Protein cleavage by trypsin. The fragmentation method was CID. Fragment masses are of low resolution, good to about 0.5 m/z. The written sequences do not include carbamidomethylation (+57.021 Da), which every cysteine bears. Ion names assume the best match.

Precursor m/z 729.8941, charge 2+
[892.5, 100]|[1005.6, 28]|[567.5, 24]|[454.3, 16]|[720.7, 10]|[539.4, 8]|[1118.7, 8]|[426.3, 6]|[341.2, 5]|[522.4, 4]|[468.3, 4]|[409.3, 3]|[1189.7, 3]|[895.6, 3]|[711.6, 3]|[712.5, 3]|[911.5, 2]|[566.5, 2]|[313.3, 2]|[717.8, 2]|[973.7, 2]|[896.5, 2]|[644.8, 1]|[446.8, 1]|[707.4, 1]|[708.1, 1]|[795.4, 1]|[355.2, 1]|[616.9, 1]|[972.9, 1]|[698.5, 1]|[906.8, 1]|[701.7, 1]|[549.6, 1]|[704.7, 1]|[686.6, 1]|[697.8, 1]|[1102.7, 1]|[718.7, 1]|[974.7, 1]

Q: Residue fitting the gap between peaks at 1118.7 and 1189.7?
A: Here the gap is 71.0, a match for alanine (A) with its residue mass of 71.0.

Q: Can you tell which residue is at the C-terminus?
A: Arginine (R)

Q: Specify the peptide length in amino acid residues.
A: 13 residues long.

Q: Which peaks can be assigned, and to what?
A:
* 892.5 = y(7)+
* 1005.6 = y(8)+
* 1118.7 = y(9)+
* 1189.7 = y(10)+
* 341.2 = b(4)+
* 454.3 = b(5)+
* 567.5 = b(6)+
* 911.5 = b(9)+
* 426.3 = a(5)+
* 539.4 = a(6)+
* 720.7 = precursor-H2O++

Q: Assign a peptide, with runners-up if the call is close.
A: LGVAIIPCSEMLR (99%)